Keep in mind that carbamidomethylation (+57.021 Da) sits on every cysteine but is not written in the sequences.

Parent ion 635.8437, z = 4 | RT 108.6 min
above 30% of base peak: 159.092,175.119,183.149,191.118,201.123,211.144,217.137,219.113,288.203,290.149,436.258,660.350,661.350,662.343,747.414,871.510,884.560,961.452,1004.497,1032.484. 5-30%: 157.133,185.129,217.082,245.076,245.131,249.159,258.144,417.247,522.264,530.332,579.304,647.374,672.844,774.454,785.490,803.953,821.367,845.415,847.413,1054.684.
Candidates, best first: {"DLKDAYDLIAETRLEHQAALVR": 0.60}
Precursor neutral mass: 2539.346 Da
Annotated peaks:
y1 175.119
y11++ 647.374
y13++ 747.414
y14++ 803.953
b7 821.367
a2 201.123
Another precursor seems to contribute: FREIDWNAPIMLAAQK, 3+, precursor 635.00. Ions: y4 417.247, y5 530.332, y7 774.454, b6 847.413, y8 871.510, b7 961.452, b8 1032.484

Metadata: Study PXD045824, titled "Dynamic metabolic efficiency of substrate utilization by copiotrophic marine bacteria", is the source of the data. Species in the dataset: Alteromonas macleodii and Ruegeria pomeroyi DSS-3. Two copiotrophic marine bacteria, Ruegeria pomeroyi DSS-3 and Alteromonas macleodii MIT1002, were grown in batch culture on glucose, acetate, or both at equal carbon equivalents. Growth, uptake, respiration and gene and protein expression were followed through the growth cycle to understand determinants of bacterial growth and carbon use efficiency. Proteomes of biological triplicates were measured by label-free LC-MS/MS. Sample conditions: strain: DSS-3; material: cells; medium: glucose + acetate. The protease used was trypsin. Instrument | Orbitrap Fusion.